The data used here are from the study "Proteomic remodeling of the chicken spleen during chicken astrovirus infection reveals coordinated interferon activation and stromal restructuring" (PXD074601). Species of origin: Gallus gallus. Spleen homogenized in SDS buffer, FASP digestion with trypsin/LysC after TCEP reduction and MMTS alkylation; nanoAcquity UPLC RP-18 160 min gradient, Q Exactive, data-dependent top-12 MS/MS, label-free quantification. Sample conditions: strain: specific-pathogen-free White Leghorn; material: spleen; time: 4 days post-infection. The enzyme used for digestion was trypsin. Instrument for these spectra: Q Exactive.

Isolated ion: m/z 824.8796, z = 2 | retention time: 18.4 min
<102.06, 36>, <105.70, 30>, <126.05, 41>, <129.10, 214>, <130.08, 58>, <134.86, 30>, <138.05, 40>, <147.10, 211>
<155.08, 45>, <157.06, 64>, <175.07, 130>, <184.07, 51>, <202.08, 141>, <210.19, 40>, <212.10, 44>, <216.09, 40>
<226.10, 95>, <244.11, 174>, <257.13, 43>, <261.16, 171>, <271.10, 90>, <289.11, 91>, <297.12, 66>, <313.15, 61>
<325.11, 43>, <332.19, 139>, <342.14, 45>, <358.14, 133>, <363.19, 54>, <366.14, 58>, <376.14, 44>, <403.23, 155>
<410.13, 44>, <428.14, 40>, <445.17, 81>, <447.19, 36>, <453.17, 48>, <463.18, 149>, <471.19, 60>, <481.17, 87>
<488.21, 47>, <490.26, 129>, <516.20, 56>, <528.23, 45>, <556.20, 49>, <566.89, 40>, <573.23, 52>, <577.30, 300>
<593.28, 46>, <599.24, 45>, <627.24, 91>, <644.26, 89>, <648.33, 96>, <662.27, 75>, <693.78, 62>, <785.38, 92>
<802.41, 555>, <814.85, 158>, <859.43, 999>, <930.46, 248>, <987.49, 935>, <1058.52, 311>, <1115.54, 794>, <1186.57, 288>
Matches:
- SSSNSAGAGAGPGASSAANK	0.98
Elemental formula: C63H105N23O29
Error: -0.1 ppm
Backbone bonds with an ion: 15 of 19
From protein: SH3 domain binding protein 1 (SH3BP1, A0A8V0YMG6)
Position in protein: 166-185
Observed mass: 1647.745 Da
Residues the ladder does not order: S3-N4, P12-G13, N19-K20
Ion assignments:
| m/z | ion |
|---|---|
| 129.10 | y1-H2O+ |
| 155.08 | internal GP |
| 157.06 | b2-H2O+ |
| 175.07 | b2+ |
| 184.07 | internal SN-H2O |
| 202.08 | internal SN |
| 212.10 | internal GPG |
| 257.13 | internal AAN |
| 261.16 | y2+ |
| 271.10 | internal SSN-H2O |
| 289.11 | internal SSN |
| 313.15 | internal PGAS |
| 332.19 | y3+ |
| 358.14 | b4-H2O+ |
| 376.14 | b4+ |
| 403.23 | y4+ |
| 445.17 | b5-H2O+ |
| 463.18 | b5+ |
| 490.26 | y5+ |
| 516.20 | b6-H2O+ |
| 573.23 | b7-H2O+ |
| 577.30 | y6+ |
| 644.26 | b8-H2O+ |
| 648.33 | y7+ |
| 662.27 | b8+ |
| 785.38 | y9-NH3+ |
| 802.41 | y9+ |
| 859.43 | y10+ |
| 930.46 | y11+ |
| 987.49 | y12+ |
| 1058.52 | y13+ |
| 1115.54 | y14+ |
| 1186.57 | y15+ |